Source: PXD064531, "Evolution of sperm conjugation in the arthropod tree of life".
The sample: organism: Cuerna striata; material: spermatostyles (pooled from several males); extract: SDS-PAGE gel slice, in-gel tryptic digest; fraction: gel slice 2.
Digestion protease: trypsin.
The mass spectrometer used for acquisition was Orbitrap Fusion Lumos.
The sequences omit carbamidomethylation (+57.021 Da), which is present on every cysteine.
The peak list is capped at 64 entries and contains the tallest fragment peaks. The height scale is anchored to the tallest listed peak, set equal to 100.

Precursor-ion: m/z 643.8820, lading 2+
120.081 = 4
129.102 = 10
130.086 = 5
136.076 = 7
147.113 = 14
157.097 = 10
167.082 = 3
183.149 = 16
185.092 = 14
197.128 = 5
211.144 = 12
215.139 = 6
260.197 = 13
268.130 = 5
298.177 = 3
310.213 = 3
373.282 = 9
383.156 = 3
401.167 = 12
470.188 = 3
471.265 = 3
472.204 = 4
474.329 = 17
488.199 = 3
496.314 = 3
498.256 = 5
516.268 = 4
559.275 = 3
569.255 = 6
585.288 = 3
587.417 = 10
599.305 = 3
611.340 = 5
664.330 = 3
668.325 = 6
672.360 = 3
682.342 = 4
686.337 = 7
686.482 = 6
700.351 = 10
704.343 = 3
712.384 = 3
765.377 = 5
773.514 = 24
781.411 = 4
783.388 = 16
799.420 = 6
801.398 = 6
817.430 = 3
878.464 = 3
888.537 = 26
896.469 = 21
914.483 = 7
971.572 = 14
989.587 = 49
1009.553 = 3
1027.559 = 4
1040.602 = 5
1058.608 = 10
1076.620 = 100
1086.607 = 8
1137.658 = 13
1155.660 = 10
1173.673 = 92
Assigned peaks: [(147.113, "y1"), (260.197, "y2"), (373.282, "y3"), (474.329, "y4"), (587.417, "y5"), (686.482, "y6"), (773.514, "y7"), (888.537, "y8"), (989.587, "y9"), (1076.620, "y10"), (1173.673, "y11"), (211.144, "b2"), (298.177, "b3"), (700.351, "b7"), (914.483, "b9"), (1027.559, "b10"), (129.102, "y1-H2O"), (130.086, "y1-NH3"), (971.572, "y9-H2O"), (1058.608, "y10-H2O"), (1155.660, "y11-H2O"), (682.342, "b7-H2O"), (896.469, "b9-H2O"), (1009.553, "b10-H2O"), (183.149, "a2"), (672.360, "a7"), (157.097, "internal-PS-CO"), (167.082, "internal-PS-H2O"), (185.092, "internal-PS"), (197.128, "internal-LT-H2O"), (215.139, "internal-LT"), (401.167, "internal-PSTD"), (488.199, "internal-PSTDS")]
Assignment: LPSTDSVLTLLK, 99%
Molecular formula: C58H103N13O19
Calculated monoisotopic mass: 1285.7493 Da
Precursor mass error: +0.1 ppm
Intensity explained: 78%
Cleavages seen: 11 of 11
Neutral mass: 1285.749 Da